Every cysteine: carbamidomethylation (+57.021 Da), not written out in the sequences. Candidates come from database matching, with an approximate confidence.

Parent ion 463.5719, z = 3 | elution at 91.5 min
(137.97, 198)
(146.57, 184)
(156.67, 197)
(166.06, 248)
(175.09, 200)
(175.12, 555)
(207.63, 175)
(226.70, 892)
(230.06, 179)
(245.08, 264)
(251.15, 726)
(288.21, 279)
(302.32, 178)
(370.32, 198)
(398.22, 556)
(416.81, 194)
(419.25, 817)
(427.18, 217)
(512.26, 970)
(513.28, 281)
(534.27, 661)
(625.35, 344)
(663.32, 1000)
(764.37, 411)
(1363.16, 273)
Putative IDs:
#1 LHFNITEDMLR - secure, 99%
Elemental formula: C61H97N17O18S
Monoisotopic mass: 1387.6918 Da
Precursor error: +1.5 ppm
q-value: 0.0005
Measured neutral mass: 1387.694 Da
Peptide ends: one end was not made by the enzyme
Ion assignments: y1 175.12 | internal ED 245.08 | b2 251.15 | y2 288.21 | b3 398.22 | y3 419.25 | b4 512.26 | y4 534.27 | b5 625.35 | y5 663.32 | y6 764.37

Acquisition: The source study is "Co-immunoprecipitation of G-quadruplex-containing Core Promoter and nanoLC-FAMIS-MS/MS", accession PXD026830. The sample material stems from Homo sapiens. Sample details: strain: HEK293T; material: nuclear extract; extract: pull-down with biotinylated G4-containing core promoter DNA; treatment: vehicle (DMSO). For digestion, trypsin was used. Mass spectrometer: Orbitrap Exploris 480. Fragmentation method: HCD.